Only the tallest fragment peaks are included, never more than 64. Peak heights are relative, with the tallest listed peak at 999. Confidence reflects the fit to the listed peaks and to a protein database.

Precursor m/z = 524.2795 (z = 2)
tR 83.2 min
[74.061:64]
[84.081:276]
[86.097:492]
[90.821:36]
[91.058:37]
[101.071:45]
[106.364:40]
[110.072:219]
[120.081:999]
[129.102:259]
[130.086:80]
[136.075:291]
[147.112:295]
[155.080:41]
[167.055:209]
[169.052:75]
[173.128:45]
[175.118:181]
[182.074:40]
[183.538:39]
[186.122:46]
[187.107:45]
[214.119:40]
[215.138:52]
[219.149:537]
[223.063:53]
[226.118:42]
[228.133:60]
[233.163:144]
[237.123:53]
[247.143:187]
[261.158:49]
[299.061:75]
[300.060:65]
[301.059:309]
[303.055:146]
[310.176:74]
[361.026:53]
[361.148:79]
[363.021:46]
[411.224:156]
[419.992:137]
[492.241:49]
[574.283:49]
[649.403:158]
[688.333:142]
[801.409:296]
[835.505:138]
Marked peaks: y1 +K = 147.11, y2 +Y = 310.18, y3 +T = 411.22, y4 +Y = 574.28, y5 +N = 688.33, y6 +I = 801.41, b2 +VF = 247.14, y1-H2O = 129.10, y1-NH3 = 130.09, a2 = 219.15, internal IN = 228.13, internal FI-CO = 233.16, internal FI = 261.16, internal INYT = 492.24, Imm-T = 74.06, Imm-K-NH3 = 84.08, Imm-L/I = 86.10, Imm-F = 120.08, Imm-Y = 136.08
Match: VFINYTYK
P(correct): 80%
Alternative assignments: VFLNYTYK [20%]

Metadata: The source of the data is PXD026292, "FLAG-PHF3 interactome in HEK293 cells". Sample species: Homo sapiens. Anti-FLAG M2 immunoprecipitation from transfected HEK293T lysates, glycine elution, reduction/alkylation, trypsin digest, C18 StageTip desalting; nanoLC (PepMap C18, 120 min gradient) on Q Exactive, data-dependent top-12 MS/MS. Experimental condition: strain: HEK293T; material: cells (anti-FLAG immunoprecipitate); time: 48 h after transfection; extract: glycine eluate, trypsin digest. Peptides were produced with trypsin as the protease. The mass spectrometer used was Q Exactive, with HCD as the fragmentation method.